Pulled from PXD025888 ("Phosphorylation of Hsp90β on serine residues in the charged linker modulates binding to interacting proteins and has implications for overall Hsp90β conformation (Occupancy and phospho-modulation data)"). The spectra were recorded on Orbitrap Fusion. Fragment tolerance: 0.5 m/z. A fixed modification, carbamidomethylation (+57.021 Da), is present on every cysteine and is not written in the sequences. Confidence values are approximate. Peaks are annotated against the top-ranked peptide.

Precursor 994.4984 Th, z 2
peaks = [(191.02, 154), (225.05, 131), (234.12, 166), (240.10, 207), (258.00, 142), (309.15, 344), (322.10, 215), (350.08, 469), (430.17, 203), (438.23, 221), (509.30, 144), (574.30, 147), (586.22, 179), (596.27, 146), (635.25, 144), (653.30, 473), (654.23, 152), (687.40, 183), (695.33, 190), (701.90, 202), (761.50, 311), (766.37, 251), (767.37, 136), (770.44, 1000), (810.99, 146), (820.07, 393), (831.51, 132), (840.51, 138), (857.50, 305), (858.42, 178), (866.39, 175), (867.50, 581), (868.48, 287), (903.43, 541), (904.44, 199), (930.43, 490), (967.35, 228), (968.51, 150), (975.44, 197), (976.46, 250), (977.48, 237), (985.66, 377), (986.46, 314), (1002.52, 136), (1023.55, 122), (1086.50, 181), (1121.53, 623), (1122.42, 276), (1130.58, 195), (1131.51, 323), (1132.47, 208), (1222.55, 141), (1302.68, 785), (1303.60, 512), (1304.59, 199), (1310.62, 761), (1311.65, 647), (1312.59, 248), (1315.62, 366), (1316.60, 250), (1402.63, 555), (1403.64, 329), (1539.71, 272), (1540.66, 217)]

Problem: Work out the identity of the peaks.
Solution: 770.44 y15++, 1402.63 y14, 903.43 y9, 653.30 y7, 350.08 b2, 820.07 y16++, 985.66 precursor-H2O++, 1315.62 y13, 309.15 y3, 1403.64 y14 M+1, 1539.71 y15, 766.37 y8, 1316.60 y13 M+1, 438.23 y4, 1540.66 y15 M+1, 322.10 a2, 701.90 y14++, 904.44 y9 M+1, 1130.58 y11, 586.22 b4, 234.12 y2-H2O, 654.23 y7 M+1, 596.27 y6, 810.99 y16-H2O++, 635.25 y7-H2O, 509.30 y5, 1222.55 b10, 767.37 y8 M+1, 1002.52 y10

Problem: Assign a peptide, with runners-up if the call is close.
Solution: {"YWVHSGQQVHLGSAEGPK[Label:13C(6)15N(2)]": "99%"}